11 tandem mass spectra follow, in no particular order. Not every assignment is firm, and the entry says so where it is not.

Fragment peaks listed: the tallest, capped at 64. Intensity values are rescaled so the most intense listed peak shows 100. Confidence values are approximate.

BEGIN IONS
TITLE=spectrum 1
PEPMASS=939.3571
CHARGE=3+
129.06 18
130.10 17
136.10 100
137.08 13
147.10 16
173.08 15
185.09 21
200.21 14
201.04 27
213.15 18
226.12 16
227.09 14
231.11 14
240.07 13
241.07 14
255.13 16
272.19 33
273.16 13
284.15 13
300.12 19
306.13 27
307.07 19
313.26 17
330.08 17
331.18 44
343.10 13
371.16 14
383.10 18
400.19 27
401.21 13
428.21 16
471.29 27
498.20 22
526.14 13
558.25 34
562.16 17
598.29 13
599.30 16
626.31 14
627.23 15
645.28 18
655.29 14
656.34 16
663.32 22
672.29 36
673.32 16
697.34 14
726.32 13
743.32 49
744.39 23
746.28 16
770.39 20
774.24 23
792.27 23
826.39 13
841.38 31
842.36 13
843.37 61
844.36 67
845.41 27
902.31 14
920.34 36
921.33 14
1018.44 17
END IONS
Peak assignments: -
Assignment: no peptide assigned
Measured neutral mass: 2815.049 Da

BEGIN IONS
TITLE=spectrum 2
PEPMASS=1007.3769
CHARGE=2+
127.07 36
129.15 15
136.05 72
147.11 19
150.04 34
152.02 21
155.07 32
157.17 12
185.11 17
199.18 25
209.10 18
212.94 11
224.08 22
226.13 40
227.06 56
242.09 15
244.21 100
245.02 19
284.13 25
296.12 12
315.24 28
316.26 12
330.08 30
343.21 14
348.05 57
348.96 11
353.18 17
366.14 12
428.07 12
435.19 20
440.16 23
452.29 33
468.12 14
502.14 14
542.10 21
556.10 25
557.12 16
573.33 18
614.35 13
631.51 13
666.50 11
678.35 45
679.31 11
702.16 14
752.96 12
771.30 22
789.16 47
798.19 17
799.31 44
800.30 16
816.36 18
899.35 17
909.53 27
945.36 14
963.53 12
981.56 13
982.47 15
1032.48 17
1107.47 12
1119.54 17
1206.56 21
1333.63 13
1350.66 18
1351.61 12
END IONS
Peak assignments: 147.11 y(1) +K | 244.21 y(2) +P | 315.24 y(3) +A | 452.29 y(4) +H | 678.35 y(6) +PE | 155.07 b(2) +GP | 242.09 b(3) +S | 468.12 b(5) +PE | 129.15 y(1)-H2O | 226.13 y(2)-H2O | 963.53 y(9)-H3PO4 | 224.08 b(3)-H2O | 127.07 a(2) | 440.16 a(5) | 679.31 y(6) isotope
Assignment: GPSPEGSSSS[Phospho]ESS[Phospho]PEHAPK
Certainty: 0.25
Alternative assignments: GPSPEGSS[Phospho]SSESS[Phospho]PEHAPK 0.15; GPSPEGS[Phospho]SSSESS[Phospho]PEHAPK 0.10; GPSPEGSSS[Phospho]SESS[Phospho]PEHAPK 0.10
Measured neutral mass: 2012.739 Da

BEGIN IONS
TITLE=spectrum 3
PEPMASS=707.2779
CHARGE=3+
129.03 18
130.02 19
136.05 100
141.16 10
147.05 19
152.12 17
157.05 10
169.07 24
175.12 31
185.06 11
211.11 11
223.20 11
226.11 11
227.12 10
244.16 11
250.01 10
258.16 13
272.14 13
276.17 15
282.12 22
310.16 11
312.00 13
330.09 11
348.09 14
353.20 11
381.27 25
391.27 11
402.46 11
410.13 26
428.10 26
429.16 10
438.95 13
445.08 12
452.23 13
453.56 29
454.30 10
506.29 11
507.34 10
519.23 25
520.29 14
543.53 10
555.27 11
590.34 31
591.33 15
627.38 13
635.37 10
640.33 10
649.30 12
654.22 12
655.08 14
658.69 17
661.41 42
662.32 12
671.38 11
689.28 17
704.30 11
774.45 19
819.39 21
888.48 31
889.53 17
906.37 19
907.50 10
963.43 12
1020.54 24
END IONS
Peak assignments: 147.05 y(1) +K | 276.17 y(2) +E | 391.27 y(3) +D | 506.29 y(4) +D | 635.37 y(5) +E | 169.07 b(2) +AP | 282.12 b(3) +L | 381.27 b(4) +V | 452.23 b(5) +A | 130.02 y(1)-NH3 | 258.16 y(2)-H2O | 704.30 y(6)-H3PO4 | 906.37 y(8)-H3PO4 | 963.43 y(9)-H3PO4 | 141.16 a(2) | 907.50 y(8)-H3PO4 isotope
Assignment: APLVASDSSSSGGSDS[Phospho]EDDEK
Certainty: 0.85
Alternative assignments: APLVASDSSSSGGS[Phospho]DSEDDEK 0.10
Modifications: phosphorylation on S16 | Theoretical neutral mass: 2118.8114 Da | Precursor mass error: +0.2 ppm | Measured neutral mass: 2118.812 Da

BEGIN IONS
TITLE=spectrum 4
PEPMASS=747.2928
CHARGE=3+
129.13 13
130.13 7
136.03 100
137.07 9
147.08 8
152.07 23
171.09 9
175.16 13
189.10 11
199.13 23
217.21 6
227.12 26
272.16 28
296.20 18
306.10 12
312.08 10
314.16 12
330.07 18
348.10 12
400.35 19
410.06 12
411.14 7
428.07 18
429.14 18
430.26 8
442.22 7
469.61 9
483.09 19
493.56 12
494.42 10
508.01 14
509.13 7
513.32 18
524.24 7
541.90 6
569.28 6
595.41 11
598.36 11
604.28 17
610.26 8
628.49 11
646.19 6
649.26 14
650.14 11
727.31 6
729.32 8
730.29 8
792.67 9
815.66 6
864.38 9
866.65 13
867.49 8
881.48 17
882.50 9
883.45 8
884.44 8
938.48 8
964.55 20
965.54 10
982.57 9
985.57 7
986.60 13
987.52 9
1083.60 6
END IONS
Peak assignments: -
Assignment: not identified
Measured neutral mass: 2238.857 Da

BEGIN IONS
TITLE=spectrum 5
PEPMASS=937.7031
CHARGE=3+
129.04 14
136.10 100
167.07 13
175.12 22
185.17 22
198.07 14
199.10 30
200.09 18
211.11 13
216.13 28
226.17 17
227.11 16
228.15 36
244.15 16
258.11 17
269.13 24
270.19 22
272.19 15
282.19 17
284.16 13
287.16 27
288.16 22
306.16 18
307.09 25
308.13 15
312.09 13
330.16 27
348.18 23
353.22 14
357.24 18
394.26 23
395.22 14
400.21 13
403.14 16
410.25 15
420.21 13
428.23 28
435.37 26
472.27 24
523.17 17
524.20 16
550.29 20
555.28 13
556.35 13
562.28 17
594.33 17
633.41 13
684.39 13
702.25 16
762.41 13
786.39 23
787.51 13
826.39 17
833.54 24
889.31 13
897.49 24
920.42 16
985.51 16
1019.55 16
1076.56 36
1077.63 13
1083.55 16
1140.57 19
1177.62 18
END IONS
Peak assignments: 175.12 y(1) +R | 435.37 y(3) +FL | 550.29 y(4) +D | 826.39 y(6) +EM[Oxidation] | 897.49 y(7) +A | 1083.55 y(9) +GE | 1140.57 y(10) +G | 228.15 b(2) +VQ | 357.24 b(3) +E | 428.23 b(4) +A | 556.35 b(5) +Q | 211.11 b(2)-NH3 | 410.25 b(4)-H2O
Assignment: VQEAQDSDSDTEGGAT[Phospho]GGEAEM[Oxidation]DFLR
Certainty: 0.30
Alternative assignments: VQEAQDS[Phospho]DSDTEGGATGGEAEM[Oxidation]DFLR 0.25; VQEAQDSDS[Phospho]DTEGGATGGEAEM[Oxidation]DFLR 0.25; VQEAQDSDSDT[Phospho]EGGATGGEAEM[Oxidation]DFLR 0.20
Measured neutral mass: 2810.087 Da

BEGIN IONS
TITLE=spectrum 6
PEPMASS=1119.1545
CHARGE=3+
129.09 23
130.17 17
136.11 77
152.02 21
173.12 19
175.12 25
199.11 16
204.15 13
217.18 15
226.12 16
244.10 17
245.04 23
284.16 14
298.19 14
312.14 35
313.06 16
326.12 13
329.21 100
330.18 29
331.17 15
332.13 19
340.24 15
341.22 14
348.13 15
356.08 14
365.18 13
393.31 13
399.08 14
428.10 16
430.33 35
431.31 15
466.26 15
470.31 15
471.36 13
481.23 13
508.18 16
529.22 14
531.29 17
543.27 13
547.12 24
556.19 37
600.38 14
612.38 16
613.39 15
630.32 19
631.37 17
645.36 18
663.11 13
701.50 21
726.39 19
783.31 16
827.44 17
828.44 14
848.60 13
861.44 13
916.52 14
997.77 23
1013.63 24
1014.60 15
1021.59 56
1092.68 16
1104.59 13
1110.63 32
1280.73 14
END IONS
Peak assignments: -
Assignment: none found
Measured neutral mass: 3354.442 Da

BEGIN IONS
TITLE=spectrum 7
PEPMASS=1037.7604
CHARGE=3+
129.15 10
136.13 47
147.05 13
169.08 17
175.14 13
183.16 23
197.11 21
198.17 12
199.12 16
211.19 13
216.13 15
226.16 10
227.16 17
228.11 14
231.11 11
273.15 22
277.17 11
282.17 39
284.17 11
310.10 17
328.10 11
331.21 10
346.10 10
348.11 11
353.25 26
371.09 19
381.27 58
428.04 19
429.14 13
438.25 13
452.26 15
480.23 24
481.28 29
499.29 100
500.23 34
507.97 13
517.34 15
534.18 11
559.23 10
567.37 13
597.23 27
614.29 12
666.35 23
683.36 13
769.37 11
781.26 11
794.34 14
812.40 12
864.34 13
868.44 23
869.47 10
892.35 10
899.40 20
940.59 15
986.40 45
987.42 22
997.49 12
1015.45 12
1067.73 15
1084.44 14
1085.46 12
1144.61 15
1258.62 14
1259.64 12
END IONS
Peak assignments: 147.05 y(1) +K | 371.09 y(3) +GS[Phospho] | 597.23 y(5) +PE | 197.11 b(2) +VP | 310.10 b(3) +I | 381.27 b(4) +A | 480.23 b(5) +V | 666.35 b(7) +GE | 868.44 b(9) +SD | 1015.45 b(10) +F | 1144.61 b(11) +E | 1258.62 b(12) +N | 794.34 b(15)^2+ +LNT | 216.13 y(2)-H3PO4 | 273.15 y(3)-H3PO4 | 499.29 y(5)-H3PO4 | 614.29 y(6)-H3PO4 | 781.26 y(7)-H2O | 1084.44 y(10)-H3PO4 | 997.49 b(10)-H2O | 169.08 a(2) | 282.17 a(3) | 869.47 b(9) isotope | 1085.46 y(10)-H3PO4 isotope | 1259.64 b(12) isotope
Assignment: VPIAVGESDFENLNTEDVSS[Phospho]ESDPEGS[Phospho]K
Certainty: 0.40
Alternative assignments: VPIAVGESDFENLNTEDVSSES[Phospho]DPEGS[Phospho]K 0.30; VPIAVGESDFENLNTEDVS[Phospho]SESDPEGS[Phospho]K 0.25
Measured neutral mass: 3110.259 Da

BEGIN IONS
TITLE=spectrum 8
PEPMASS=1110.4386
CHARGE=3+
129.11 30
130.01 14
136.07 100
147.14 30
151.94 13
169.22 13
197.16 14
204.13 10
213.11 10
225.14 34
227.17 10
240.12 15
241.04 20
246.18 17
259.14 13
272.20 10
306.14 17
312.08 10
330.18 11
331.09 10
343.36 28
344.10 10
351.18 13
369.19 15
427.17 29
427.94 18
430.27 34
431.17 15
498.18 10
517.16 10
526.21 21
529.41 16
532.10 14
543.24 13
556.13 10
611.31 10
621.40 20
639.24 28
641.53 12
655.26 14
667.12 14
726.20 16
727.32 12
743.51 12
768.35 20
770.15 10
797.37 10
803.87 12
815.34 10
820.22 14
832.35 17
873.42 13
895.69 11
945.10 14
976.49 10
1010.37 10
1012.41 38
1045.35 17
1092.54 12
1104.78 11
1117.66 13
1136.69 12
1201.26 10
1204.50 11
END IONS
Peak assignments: -
Assignment: unknown
Measured neutral mass: 3328.294 Da

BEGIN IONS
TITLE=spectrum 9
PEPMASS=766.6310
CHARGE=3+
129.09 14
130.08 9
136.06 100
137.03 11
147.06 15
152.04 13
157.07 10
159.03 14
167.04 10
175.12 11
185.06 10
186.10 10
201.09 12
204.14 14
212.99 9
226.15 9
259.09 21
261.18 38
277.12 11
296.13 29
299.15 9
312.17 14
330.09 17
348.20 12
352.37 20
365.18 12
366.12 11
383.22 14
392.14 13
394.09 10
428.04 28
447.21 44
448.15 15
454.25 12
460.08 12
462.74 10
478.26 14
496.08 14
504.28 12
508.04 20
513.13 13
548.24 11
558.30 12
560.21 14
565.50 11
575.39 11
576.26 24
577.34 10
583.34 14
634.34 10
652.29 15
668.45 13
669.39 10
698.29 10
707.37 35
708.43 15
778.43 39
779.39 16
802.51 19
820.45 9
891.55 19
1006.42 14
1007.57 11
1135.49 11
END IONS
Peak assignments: 147.06 y(1) +K | 204.14 y(2) +G | 261.18 y(3) +G | 447.21 y(4) +W | 576.26 y(5) +E | 707.37 y(6) +M | 778.43 y(7) +A | 891.55 y(8) +L | 1006.42 y(9) +D | 1135.49 y(10) +E | 394.09 b(3) +S[Phospho]PE | 129.09 y(1)-H2O | 186.10 y(2)-H2O | 558.30 y(5)-H2O | 167.04 b(2)-H3PO4 | 296.13 b(3)-H3PO4 | 383.22 b(4)-H3PO4 | 583.34 b(6)-H3PO4 | 159.03 imm. W | 448.15 y(4) isotope | 577.34 y(5) isotope | 708.43 y(6) isotope | 779.39 y(7) isotope | 1007.57 y(9) isotope
Assignment: S[Phospho]PESLSS[Phospho]PAM[Oxidation]EDLAMEWGGK
Certainty: 0.70
Alternative assignments: SPESLS[Phospho]S[Phospho]PAM[Oxidation]EDLAMEWGGK 0.10; SPES[Phospho]LSS[Phospho]PAM[Oxidation]EDLAMEWGGK 0.10
Measured neutral mass: 2296.871 Da

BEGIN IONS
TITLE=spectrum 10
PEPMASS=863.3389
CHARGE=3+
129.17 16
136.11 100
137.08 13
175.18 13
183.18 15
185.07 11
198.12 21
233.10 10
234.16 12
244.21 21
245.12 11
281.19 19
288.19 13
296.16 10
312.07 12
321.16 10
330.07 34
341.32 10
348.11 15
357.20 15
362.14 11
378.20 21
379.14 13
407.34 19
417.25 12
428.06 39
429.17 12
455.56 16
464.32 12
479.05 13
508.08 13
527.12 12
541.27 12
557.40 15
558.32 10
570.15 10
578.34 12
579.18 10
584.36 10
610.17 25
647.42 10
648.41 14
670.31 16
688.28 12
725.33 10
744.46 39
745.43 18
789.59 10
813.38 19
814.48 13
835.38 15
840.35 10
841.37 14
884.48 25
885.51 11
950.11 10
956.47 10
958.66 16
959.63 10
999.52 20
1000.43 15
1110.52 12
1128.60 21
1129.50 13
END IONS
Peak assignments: 175.18 y(1) +R | 288.19 y(2) +L | 417.25 y(3) +E | 647.42 y(5) +TE | 744.46 y(6) +P | 670.31 y(11)^2+ | 296.16 b(2) +S[Phospho]K | 813.38 y(7)-H3PO4 | 884.48 y(8)-H3PO4 | 198.12 b(2)-H3PO4 | 745.43 y(6) isotope | 814.48 y(7)-H3PO4 isotope | 885.51 y(8)-H3PO4 isotope
Assignment: S[Phospho]KT[Phospho]PPSNLS[Phospho]PIEDAS[Phospho]PTEELR
Certainty: 0.50
Alternative assignments: S[Phospho]KT[Phospho]PPS[Phospho]NLSPIEDAS[Phospho]PTEELR 0.45
Measured neutral mass: 2586.995 Da

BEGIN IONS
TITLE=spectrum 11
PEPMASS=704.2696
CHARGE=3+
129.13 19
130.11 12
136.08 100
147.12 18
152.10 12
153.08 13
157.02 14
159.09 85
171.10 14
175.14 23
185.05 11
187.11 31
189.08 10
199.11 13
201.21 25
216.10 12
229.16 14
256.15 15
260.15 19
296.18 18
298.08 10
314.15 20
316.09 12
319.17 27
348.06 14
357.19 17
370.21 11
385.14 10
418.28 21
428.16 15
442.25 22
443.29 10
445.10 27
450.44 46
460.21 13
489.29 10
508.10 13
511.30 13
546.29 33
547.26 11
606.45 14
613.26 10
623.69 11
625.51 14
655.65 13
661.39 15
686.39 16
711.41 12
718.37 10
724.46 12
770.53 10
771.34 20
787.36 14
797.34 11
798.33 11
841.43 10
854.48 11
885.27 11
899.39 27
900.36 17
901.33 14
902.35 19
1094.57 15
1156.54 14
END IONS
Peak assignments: -
Assignment: not identified
Measured neutral mass: 2109.787 Da

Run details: Species of origin: Mus musculus. The mass spectrometer was Orbitrap Fusion Lumos. Fragment tolerance: 0.5 m/z.